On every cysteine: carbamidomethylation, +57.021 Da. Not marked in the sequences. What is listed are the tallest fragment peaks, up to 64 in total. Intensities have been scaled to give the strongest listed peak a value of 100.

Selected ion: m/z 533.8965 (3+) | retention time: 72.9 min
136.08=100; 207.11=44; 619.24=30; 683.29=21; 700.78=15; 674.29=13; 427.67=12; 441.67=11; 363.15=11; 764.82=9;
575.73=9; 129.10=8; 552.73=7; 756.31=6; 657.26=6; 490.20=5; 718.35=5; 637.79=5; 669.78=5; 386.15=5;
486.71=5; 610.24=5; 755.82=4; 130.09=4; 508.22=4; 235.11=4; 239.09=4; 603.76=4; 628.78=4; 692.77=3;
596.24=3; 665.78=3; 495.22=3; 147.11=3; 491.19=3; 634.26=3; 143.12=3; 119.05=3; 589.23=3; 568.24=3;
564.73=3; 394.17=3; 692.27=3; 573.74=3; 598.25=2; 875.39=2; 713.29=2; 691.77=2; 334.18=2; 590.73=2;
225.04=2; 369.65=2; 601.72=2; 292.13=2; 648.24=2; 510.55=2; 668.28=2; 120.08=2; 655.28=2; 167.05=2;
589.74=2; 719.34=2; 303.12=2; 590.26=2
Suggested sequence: AYGLYFEPLNCSK, carrying a calcium ion in place of two protons (+37.947 Da) at an undetermined site
Match confidence: 0.90
Also possible: none
From protein: Peroxiredoxin (bcp2, A0A0K2GIB3)
Residues: 107-119
Organism: Nitrospira moscoviensis
Precursor neutral mass: 1598.668 Da
Peak annotations: imm(F) at 120.08; y(1)-H2O at 129.10; y(1)-NH3 at 130.09; imm(Y) at 136.08; y(1) at 147.11; a(2) at 207.11; b(2) at 235.11; b(3) at 292.13; internal-YGL at 334.18; y(3) at 394.17; y(4)-NH3 at 491.19; y(4) at 508.22; y(9)-H2O(2+) at 589.23; y(9)(2+) at 598.25; y(11)-H2O(2+) at 674.29; y(11)(2+) at 683.29; y(6) at 718.35; y(12)-H2O(2+) at 755.82; y(12)-NH3(2+) at 756.31; y(12)(2+) at 764.82

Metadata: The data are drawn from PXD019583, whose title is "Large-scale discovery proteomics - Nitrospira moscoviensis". Source species: Nitrospira moscoviensis. Sample details: run type: fraction series; strain: M-1; genome: NZ_CP011801.1; material: cells; medium: NOB mineral salts medium with nitrite; setting: membrane bioreactor, steady state; extract: soluble protein fraction, high pH reversed-phase fractionated; fraction: high pH fraction 5. Proteins were digested with trypsin. The spectra were recorded on Q Exactive.